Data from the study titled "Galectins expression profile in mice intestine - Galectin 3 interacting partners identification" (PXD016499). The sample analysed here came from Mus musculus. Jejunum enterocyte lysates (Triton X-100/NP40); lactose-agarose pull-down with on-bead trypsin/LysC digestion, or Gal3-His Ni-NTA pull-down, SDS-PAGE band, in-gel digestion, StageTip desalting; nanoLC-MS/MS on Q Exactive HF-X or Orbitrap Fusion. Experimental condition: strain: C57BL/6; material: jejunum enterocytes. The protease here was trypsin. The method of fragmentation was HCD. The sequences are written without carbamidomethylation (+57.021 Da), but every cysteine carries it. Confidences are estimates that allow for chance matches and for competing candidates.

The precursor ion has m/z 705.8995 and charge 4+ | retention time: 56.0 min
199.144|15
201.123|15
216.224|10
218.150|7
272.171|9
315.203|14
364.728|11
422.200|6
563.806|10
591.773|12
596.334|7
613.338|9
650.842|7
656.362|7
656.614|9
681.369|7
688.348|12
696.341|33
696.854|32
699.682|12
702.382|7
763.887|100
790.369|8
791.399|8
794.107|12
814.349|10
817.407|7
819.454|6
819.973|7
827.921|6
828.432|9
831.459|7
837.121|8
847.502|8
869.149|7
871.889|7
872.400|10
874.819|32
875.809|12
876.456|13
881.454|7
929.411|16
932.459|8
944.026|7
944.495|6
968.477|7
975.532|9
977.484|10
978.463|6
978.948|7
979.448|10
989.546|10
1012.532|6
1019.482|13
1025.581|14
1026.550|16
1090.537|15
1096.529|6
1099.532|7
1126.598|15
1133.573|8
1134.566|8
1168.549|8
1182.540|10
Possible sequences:
1. VVLEKEVHEQLLQLHSTQLQLHAK (90%)
Modified residues: none
Theoretical neutral mass: 2819.5658 Da
Error: +1.1 ppm
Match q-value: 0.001
From protein: Golgi-associated PDZ and coiled-coil motif-containing protein (Gopc, Q8BH60)
Residues whose order the peaks leave open: K5-H8, E9-H15, S16-H22, A23-K24
Interpreted peaks:
218.150 → y2
1025.581 → y9
944.026 → y16^2+
794.107 → y20^3+
837.121 → y21^3+
874.819 → y22^3+
656.362 → y22^4+
199.144 → b2
201.123 → y2-17
656.614 → y22^4+ isotope